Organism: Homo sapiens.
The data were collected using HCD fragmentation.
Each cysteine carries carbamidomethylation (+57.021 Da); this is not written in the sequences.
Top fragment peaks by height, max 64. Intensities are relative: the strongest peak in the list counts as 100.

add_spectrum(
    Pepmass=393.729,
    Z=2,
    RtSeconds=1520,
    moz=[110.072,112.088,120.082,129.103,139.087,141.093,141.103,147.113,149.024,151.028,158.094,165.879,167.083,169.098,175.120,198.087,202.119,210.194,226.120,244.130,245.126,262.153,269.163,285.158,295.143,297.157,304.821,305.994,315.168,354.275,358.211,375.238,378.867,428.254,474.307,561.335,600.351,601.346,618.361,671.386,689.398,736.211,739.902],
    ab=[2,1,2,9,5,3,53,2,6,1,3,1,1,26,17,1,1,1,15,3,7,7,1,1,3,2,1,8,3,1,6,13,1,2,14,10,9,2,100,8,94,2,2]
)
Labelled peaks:
175.12 → y1 +R
262.15 → y2 +S
375.24 → y3 +I
474.31 → y4 +V
561.34 → y5 +S
618.36 → y6 +G
689.40 → y7 +A
169.10 → b2 +PA
226.12 → b3 +G
158.09 → y1-NH3
245.13 → y2-NH3
358.21 → y3-NH3
600.35 → y6-H2O
671.39 → y7-H2O
295.14 → b4-H2O
141.10 → a2
244.13 → internal GSV
315.17 → internal AGSV
112.09 → immonium R-NH3
Peptide matches:
1) PAGSVISR: 99%
Elemental formula: C33H59N11O11 | Cleavages seen: 7 of 7 | Protein match: Rho GTPase-activating protein SYDE1 (SYDE1, Q6ZW31) | Residues: 196-203 | Measured neutral mass: 785.443 Da | Residues the ladder does not order: none